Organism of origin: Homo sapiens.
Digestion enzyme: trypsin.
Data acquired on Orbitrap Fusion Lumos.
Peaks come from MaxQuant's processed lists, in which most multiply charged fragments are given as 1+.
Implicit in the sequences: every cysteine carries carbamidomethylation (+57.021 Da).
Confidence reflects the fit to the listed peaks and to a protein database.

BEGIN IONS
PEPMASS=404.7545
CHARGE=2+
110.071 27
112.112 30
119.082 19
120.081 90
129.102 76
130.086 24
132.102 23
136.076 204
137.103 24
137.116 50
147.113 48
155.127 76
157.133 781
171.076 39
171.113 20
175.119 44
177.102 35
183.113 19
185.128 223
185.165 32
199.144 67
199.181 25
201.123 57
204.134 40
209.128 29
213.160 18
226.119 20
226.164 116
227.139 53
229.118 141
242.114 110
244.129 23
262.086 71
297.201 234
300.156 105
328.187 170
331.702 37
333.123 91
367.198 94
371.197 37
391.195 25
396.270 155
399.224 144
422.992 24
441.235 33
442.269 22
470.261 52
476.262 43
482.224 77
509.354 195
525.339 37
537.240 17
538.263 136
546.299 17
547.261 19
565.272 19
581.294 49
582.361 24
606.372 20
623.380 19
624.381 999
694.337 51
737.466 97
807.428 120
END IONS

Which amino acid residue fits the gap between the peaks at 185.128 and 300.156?
Between the peaks lies a gap of 115.028, matching aspartate (D), for which the residue mass is 115.027.

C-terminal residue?
K, lysine.

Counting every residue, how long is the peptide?
It has 8 residues.

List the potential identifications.
ALDLVAAK[Label:13C(6)15N(2)], 0.99

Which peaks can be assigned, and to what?
  137.116 y1-H2O
  155.127 y1
  157.133 a2
  171.113 int(VA)
  185.128 b2
  185.165 int(LV-CO)
  201.123 int(LD-CO)
  213.160 int(LV)
  226.164 y2
  229.118 int(LD)
  297.201 y3
  300.156 b3
  328.187 int(DLV)
  396.270 y4
  399.224 int(DLVA)
  509.354 y5
  606.372 y6-H2O
  624.381 y6
  737.466 y7

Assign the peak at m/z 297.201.
What appears at m/z 297.201 is y3, namely the last 3 residues (AAK), charge 1+.

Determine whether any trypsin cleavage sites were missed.
Zero missed sites.

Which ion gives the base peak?
The m/z 624.381 peak is y6, meaning the last 6 residues (DLVAAK), charge 1+.

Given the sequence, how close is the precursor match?
The error is -0.1 ppm relative to the theoretical m/z of 404.7546.